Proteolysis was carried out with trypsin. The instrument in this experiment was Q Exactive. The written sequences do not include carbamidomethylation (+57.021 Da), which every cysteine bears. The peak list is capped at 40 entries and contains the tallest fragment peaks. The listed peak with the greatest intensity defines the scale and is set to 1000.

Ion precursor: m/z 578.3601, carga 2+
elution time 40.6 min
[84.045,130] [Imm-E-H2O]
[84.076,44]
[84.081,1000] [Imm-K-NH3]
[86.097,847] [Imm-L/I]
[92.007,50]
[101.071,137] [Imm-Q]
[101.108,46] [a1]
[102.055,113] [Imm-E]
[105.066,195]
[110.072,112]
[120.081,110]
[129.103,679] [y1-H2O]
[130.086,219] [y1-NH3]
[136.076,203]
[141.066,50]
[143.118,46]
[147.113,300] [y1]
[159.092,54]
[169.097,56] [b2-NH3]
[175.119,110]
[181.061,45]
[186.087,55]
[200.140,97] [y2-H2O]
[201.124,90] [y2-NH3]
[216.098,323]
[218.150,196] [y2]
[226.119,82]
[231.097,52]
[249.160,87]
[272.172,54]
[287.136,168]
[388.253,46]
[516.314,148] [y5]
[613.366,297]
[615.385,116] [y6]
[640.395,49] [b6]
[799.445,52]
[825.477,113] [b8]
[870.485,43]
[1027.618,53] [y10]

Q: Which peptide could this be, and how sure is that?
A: KGELLVGQIAK - 99%

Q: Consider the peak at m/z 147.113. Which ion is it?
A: The identity of the m/z 147.113 peak is y1: the last residue (K), charge 1+.